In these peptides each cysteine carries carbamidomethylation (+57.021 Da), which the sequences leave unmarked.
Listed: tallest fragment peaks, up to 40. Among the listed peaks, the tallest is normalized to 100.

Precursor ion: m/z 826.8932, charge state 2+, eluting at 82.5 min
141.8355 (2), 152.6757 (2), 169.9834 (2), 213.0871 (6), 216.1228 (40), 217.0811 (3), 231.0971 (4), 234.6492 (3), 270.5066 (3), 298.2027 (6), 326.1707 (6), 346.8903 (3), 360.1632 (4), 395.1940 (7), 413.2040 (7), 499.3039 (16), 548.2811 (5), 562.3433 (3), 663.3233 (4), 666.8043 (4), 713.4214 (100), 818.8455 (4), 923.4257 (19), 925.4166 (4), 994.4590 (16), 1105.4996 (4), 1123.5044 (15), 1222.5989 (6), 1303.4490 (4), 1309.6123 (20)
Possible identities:
1) ETISVEAPYDYTHK [90%]
Modified residues: none
Formula: C74H109N17O26
Calculated mass: 1651.7730 Da
Precursor error: -0.7 ppm
Matched intensity: 32%
Cleavages seen: 6 of 13
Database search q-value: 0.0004
Source protein: Elongation factor G 2 (fusA2, Q6MP77)
Protein positions: 484-497
Organism: Bdellovibrio bacteriovorus
Neutral mass: 1651.772 Da
What each peak is:
213.0871,b2-H2O+
231.0971,b2+
326.1707,b3-H2O+
413.2040,b4-H2O+
548.2811,y4+
923.4257,y7+
994.4590,y8+
1105.4996,b10+
1123.5044,y9+
1309.6123,y11+

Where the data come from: Conditions of this sample: organism: Bdellovibrio bacteriovorus; material: cells; extract: whole cell extract; method: Q Exactive, HCD, 120 min gradient. Peptides were produced with trypsin as the protease. Fragmented by HCD.